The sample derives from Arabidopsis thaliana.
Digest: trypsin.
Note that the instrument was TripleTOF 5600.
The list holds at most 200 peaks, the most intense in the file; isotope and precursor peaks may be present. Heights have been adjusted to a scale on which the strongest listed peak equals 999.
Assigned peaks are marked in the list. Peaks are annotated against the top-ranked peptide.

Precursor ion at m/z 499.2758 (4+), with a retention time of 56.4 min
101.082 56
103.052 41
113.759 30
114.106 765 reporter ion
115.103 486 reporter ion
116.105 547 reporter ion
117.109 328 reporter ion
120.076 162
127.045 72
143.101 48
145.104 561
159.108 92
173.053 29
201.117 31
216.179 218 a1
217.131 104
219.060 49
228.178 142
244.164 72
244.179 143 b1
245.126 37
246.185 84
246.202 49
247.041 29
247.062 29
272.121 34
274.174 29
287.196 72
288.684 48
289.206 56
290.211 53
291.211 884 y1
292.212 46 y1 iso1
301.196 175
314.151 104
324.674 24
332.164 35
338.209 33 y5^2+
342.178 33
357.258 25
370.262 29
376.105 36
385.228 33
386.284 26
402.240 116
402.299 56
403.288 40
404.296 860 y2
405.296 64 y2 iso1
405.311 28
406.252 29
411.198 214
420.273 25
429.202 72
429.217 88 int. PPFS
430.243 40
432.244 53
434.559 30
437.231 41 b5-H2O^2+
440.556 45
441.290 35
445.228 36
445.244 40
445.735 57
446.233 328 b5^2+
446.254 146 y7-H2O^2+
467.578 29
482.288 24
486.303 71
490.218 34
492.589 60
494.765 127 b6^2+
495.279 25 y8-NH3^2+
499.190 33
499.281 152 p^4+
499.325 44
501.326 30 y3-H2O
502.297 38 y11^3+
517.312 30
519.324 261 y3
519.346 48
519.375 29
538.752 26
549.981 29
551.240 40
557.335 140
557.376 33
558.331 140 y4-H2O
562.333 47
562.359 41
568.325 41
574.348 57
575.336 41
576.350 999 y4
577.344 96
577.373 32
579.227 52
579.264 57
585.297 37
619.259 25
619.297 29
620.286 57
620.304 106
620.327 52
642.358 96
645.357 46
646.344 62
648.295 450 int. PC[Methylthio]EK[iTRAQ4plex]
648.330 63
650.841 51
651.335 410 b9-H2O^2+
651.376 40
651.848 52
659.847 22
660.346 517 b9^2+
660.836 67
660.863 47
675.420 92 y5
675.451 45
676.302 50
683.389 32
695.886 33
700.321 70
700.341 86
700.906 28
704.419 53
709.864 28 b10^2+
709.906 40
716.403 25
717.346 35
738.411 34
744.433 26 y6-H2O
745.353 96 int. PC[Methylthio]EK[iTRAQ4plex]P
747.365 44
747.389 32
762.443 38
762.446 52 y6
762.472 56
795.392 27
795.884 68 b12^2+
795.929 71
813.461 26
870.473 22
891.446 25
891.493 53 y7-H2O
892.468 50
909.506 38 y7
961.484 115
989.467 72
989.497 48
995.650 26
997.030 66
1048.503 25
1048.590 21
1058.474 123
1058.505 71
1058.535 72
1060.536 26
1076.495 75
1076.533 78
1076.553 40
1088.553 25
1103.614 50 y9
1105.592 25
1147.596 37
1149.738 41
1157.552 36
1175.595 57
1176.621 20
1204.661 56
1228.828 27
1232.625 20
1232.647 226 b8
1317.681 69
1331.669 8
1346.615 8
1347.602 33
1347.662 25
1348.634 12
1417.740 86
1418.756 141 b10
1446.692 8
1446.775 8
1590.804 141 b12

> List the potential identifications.
1. [iTRAQ4plex]-VPC[Methylthio]EK[iTRAQ4plex]PPFSVGDLK[iTRAQ4plex] - high

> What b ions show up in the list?
b1, b5, b6, b8, b9, b10 and b12.

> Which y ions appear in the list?
y1, y2, y3, y4, y5, y6, y7, y9 and y11.